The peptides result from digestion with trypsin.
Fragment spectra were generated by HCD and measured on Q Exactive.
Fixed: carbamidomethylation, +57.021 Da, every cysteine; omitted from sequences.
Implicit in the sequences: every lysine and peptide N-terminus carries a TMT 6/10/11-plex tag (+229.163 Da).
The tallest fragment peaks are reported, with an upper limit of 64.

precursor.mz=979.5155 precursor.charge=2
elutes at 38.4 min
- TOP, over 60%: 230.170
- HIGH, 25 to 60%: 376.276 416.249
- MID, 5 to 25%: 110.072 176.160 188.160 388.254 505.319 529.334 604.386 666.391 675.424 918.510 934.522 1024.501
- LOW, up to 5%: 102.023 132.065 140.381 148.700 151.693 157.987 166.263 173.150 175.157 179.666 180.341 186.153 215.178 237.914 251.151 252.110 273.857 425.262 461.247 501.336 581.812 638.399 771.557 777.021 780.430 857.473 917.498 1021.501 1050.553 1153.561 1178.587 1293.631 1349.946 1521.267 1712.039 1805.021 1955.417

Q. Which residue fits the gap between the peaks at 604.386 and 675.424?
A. That is a gap of 71.038, so it matches alanine (A) (residue mass 71.037).

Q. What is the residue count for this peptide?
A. The peptide has 12 residues.

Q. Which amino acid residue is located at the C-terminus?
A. Residue: lysine (K).

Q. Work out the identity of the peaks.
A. 376.276 y1; 505.319 y2; 604.386 y3; 675.424 y4; 934.522 y6; 1178.587 y8; 416.249 b1; 529.334 b2; 666.391 b3; 780.430 b4; 1024.501 b6; 917.498 y6-NH3; 388.254 a1; 501.336 a2; 638.399 a3; 251.151 internal LH; 252.110 internal HN; 110.072 immonium H; 230.170 cleaved tag

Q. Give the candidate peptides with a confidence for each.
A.
* WLHNEDQMAVEK, 0.99

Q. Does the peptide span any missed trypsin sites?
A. Zero missed sites.

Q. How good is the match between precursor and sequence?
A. The calculated value is m/z 979.5139, and the resulting error is +1.6 ppm.

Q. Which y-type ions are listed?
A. y1, y2, y3, y4, y6 and y8.